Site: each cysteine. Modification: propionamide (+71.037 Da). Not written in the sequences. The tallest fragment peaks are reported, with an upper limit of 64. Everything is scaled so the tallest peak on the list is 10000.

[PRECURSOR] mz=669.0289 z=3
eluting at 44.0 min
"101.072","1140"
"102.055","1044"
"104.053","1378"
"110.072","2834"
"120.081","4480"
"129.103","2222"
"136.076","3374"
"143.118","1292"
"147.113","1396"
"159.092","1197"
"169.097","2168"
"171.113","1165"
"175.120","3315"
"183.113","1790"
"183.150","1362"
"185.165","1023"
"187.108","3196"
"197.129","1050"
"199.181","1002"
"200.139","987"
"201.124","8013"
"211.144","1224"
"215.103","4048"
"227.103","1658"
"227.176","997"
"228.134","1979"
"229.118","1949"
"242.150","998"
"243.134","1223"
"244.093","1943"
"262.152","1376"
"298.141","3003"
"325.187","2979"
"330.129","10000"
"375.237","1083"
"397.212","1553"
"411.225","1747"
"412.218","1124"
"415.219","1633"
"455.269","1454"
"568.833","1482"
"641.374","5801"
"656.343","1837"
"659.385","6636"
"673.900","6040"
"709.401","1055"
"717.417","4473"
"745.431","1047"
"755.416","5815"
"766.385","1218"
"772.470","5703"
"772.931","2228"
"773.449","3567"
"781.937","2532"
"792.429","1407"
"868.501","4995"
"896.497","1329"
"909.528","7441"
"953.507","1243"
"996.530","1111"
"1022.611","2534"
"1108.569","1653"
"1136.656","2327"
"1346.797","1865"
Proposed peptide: VDDIESPLNLHLGQVISR
Est. probability: 0.99
Mods: none; Precursor error: +0.4 ppm; Intensity explained: 65%; Cleavages seen: 15 of 17; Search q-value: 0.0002; Order not shown by the fragments: P7-L8, G13-Q14
Explained peaks: b3 at 330.129 | IS internal at 201.124 | y8 at 909.528 | y6 at 659.385 | y12²⁺ at 673.900 | y6-H2O at 641.374 | y7 at 772.470 | y13²⁺ at 717.417 | b2 at 215.103 | y1 at 175.120 | a2 at 187.108 | PLN internal at 325.187 | Imm-H at 110.072 | y9 at 1022.611 | y14²⁺ at 781.937 | y10 at 1136.656 | y14-H2O²⁺ at 772.931 | LN internal at 228.134 | DI internal at 229.118 | y12 at 1346.797 | IS-H2O internal at 183.113 | y10²⁺ at 568.833 | y8²⁺ at 455.269 | y2 at 262.152 | PL-CO internal at 183.150 | LG-CO internal at 143.118 | y17²⁺ at 953.507 | PL internal at 211.144 | IE internal at 243.134 | b14²⁺ at 766.385 | LG internal at 171.113 | Imm-Q at 101.072 | SPLN internal at 412.218 | y3 at 375.237 | Imm-E at 102.055 | LN-CO internal at 200.139

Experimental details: The proteins underwent trypsin digestion. The measurements were made on Q Exactive.